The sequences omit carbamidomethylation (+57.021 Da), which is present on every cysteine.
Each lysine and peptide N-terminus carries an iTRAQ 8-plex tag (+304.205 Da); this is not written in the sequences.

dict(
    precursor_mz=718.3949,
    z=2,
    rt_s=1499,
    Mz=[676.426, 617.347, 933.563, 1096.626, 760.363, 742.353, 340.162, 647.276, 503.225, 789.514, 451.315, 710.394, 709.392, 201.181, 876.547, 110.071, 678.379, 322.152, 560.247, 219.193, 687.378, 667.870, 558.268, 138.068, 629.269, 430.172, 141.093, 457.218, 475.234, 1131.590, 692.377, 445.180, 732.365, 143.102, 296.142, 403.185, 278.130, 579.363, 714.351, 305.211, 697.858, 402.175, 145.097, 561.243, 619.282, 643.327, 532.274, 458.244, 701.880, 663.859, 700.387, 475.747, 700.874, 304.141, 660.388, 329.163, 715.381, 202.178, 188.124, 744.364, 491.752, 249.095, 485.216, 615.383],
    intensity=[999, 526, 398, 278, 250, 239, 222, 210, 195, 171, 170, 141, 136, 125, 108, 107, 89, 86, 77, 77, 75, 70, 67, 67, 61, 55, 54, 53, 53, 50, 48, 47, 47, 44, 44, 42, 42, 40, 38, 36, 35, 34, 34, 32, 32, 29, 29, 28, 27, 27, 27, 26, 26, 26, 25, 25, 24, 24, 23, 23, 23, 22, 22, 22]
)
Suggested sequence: unassigned

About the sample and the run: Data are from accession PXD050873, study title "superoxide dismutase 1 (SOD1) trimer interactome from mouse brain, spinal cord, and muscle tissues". The analysed material came from Mus musculus. The protein sample was treated with trypsin for digestion. Measured on 5800 TOF/TOF.